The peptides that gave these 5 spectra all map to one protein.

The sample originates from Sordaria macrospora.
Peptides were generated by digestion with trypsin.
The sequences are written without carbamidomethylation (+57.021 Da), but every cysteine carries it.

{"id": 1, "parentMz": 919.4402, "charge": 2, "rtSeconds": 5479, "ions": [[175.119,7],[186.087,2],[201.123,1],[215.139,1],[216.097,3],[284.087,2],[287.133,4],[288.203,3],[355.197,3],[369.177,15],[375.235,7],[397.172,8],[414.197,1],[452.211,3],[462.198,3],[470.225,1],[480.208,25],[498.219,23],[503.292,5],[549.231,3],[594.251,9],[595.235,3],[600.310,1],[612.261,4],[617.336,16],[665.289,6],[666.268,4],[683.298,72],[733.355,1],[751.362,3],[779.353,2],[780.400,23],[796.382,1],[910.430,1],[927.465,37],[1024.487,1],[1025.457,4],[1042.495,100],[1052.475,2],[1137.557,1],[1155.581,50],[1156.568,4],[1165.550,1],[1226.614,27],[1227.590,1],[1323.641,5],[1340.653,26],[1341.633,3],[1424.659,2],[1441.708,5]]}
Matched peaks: y1 (175.119) | y2 (288.203) | y3 (375.235) | y4 (503.292) | y5 (617.336) | y6 (780.400) | y7 (927.465) | y8 (1042.495) | y9 (1155.581) | y10 (1226.614) | y11 (1340.653) | y12 (1441.708) | b3 (284.087) | b4 (397.172) | b5 (498.219) | b6 (612.261) | b7 (683.298) | b8 (796.382) | y5-NH3 (600.310) | y8-H2O (1024.487) | y11-NH3 (1323.641) | b5-H2O (480.208) | b6-H2O (594.251) | b6-NH3 (595.235) | b7-H2O (665.289) | b7-NH3 (666.268) | b8-NH3 (779.353) | a4 (369.177) | a5 (470.225) | precursor-H2O 2+ (910.430) | int. NA (186.087) | int. SL (201.123) | int. LT (215.139) | int. TN (216.097) | int. TNA (287.133) | int. NAID (414.197)
Likeliest peptide: (-17.03)-QGDLTNAIDFYNQSLR
Match probability: 99%
Alternative assignments: none in contention

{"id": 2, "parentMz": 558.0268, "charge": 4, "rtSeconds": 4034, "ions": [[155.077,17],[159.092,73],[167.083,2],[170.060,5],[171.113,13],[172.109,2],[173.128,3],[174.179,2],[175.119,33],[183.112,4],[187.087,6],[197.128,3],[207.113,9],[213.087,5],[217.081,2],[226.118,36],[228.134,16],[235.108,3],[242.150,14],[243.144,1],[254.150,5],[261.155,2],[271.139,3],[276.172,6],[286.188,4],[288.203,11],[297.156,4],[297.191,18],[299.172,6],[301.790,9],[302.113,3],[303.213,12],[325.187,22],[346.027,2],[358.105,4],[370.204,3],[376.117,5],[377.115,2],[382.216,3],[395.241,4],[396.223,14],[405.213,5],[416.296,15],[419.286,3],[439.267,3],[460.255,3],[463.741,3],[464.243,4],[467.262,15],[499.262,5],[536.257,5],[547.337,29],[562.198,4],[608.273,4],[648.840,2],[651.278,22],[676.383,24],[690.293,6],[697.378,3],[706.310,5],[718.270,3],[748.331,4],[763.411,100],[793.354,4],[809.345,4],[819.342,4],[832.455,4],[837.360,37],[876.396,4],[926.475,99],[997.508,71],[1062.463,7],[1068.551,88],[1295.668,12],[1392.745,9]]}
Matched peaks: y1 (175.119) | y2 (303.213) | y3 (416.296) | y4 (547.337) | y5 (676.383) | y6 (763.411) | y6 2+ (382.216) | y7 (926.475) | y7 2+ (463.741) | y8 (997.508) | y8 2+ (499.262) | y9 (1068.551) | y12 (1295.668) | y13 (1392.745) | b2 (276.172) | b3 (405.213) | b4 (536.257) | b5 (651.278) | b6 (837.360) | b9 (1062.463) | y2-NH3 (286.188) | b6-H2O (819.342) | b11-NH3 2+ (608.273) | int. AV (171.113) | int. AY-CO (207.113) | int. SE (217.081) | int. PGA (226.118) | int. GAV (228.134) | int. AY (235.108) | int. AVA (242.150) | int. GAVA (299.172) | int. DW (302.113) | int. PGAV (325.187) | int. EMD-H2O (358.105) | int. EMD (376.117) | int. PGAVA (396.223) | int. PGAVAA (467.262) | int. EMDW (562.198) | immonium W (159.092)
Likeliest peptide: FKEMDWPGAVAAYSEMIKR
Match probability: 99%
Alternative assignments: none in contention

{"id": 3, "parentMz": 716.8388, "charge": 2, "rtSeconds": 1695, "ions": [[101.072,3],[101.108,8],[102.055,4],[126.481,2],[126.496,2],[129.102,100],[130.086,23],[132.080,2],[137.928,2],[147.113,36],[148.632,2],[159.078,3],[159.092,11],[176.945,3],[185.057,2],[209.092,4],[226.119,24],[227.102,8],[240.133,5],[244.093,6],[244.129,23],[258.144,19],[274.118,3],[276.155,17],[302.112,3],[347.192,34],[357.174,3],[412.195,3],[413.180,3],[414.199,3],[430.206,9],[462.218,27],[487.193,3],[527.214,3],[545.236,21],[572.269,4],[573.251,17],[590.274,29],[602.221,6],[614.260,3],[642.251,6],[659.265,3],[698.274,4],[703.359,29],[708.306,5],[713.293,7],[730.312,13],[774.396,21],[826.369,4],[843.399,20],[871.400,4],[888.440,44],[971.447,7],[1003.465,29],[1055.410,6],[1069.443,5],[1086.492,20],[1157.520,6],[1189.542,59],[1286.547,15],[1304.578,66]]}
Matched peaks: y1 (147.113) | y2 (276.155) | y3 (347.192) | y4 (462.218) | y5 (590.274) | y6 (703.359) | y7 (774.396) | y8 (888.440) | y9 (1003.465) | y10 (1189.542) | y11 (1304.578) | b2 (244.129) | b3 (430.206) | b4 (545.236) | b6 (730.312) | b7 (843.399) | b8 (971.447) | b9 (1086.492) | b10 (1157.520) | b11 (1286.547) | y1-H2O (129.102) | y1-NH3 (130.086) | y2-H2O (258.144) | y5-H2O (572.269) | y5-NH3 (573.251) | b2-H2O (226.119) | b2-NH3 (227.102) | b3-H2O (412.195) | b3-NH3 (413.180) | b5-NH3 (642.251) | b6-NH3 (713.293) | b7-NH3 (826.369) | b9-NH3 (1069.443) | a1 (101.108) | int. QD (244.093) | int. DW-CO (274.118) | int. DW (302.112) | int. LQD (357.174) | int. DNAL (414.199) | int. WDNA (487.193) | immonium Q (101.072) | immonium E (102.055) | immonium W (159.092)
Likeliest peptide: KDWDNALQDAEK
Match probability: 99%
Alternative assignments: none in contention

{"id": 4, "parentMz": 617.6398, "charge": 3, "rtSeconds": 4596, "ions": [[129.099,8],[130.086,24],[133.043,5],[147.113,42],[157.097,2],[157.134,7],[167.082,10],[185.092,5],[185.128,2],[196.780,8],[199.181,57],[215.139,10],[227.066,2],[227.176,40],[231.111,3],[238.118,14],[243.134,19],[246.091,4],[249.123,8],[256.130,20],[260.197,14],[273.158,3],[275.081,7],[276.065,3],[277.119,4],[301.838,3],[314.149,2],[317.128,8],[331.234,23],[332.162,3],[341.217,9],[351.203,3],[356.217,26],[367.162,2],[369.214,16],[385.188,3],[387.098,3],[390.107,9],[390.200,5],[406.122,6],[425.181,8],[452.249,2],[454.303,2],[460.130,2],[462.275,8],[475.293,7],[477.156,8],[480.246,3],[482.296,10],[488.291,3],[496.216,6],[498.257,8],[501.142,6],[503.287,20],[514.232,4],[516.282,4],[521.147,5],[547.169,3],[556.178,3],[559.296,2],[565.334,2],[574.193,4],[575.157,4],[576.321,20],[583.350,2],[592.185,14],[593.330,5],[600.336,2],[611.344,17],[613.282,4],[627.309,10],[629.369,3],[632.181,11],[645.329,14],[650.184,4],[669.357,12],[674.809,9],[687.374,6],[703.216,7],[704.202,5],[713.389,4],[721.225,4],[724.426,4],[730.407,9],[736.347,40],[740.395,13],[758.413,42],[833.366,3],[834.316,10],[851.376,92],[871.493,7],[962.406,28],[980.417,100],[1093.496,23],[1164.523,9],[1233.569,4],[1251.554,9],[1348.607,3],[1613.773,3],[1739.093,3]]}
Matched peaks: y1 (147.113) | y2 (260.197) | y3 (331.234) | y4 (462.275) | y5 (576.321) | y6 (736.347) | y7 (851.376) | y8 (980.417) | y9 (1093.496) | y12 2+ (674.809) | b2 (227.176) | b3 (356.217) | b4 (503.287) | b5 (600.336) | b6 (687.374) | b7 (758.413) | b8 (871.493) | y1-NH3 (130.086) | y5-NH3 (559.296) | y7-H2O (833.366) | y8-H2O (962.406) | y11-H2O (1233.569) | b6-H2O (669.357) | b7-H2O (740.395) | a2 (199.181) | a4 (475.293) | int. PS-CO (157.097) | int. AL-CO (157.134) | int. PS-H2O (167.082) | int. PS (185.092) | int. AL (185.128) | int. LE-CO (215.139) | int. PSA-H2O (238.118) | int. LE (243.134) | int. NM (246.091) | int. EF-CO (249.123) | int. PSA (256.130) | int. CN (275.081) | int. DC (276.065) | int. EF (277.119) | int. FPS-H2O (314.149) | int. NMA (317.128) | int. FPS (332.162) | int. PSAL (369.214) | int. DCN (390.107) | int. LEF (390.200) | int. CNM (406.122) | int. CNMA (477.156) | int. PSALE (498.257) | int. DCNM (521.147) | int. PSALED (613.282) | immonium C(cam) (133.043)
Likeliest peptide: LLEFPSALEDCNMAIK
Match probability: 99%
Alternative assignments: none in contention

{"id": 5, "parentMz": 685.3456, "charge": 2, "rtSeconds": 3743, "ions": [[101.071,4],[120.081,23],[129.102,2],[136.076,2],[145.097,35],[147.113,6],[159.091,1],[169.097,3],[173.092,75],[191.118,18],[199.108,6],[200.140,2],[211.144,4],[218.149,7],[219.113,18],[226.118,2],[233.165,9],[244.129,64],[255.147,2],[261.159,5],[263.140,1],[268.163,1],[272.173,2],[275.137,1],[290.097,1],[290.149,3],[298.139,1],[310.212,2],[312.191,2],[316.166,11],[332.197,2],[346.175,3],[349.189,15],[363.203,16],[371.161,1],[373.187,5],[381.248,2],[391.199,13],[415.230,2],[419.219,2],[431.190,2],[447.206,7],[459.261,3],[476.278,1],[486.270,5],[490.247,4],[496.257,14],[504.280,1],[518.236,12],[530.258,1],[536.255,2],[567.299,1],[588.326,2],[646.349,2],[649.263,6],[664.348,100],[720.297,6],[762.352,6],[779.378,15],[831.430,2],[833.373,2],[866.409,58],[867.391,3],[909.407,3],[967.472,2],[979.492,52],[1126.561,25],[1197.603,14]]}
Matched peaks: y1 (147.113) | y2 (218.149) | y3 (349.189) | y4 (496.257) | y5 (567.299) | y6 (664.348) | y7 (779.378) | y8 (866.409) | y9 (979.492) | y9 2+ (490.247) | y10 (1126.561) | y11 (1197.603) | b2 (173.092) | b3 (244.129) | b4 (391.199) | b5 (504.280) | y1-H2O (129.102) | y2-H2O (200.140) | y7-NH3 (762.352) | b3-H2O (226.118) | b4-H2O (373.187) | b5-H2O (486.270) | a2 (145.097) | a4 (363.203) | int. PA (169.097) | int. AF-CO (191.118) | int. AF (219.113) | int. FL-CO (233.165) | int. FL (261.159) | int. AAF (290.149) | int. PAF (316.166) | int. AFL (332.197) | int. DPAF (431.190) | int. PAFM (447.206) | immonium F (120.081)
Likeliest peptide: TAAFLSDPAFMAK
Match probability: 99%
Alternative assignments: none in contention

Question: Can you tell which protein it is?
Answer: STI1 domain-containing protein (SMACR_01394, A0A8S8ZUE7).

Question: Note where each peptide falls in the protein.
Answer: KDWDNALQDAEK (52-63), TAAFLSDPAFMAK (150-162), QGDLTNAIDFYNQSLR (337-352), FKEMDWPGAVAAYSEMIKR (395-413), LLEFPSALEDCNMAIK (431-446).

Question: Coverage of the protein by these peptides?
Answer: The protein has 576 residues and they cover 76 of them (13%).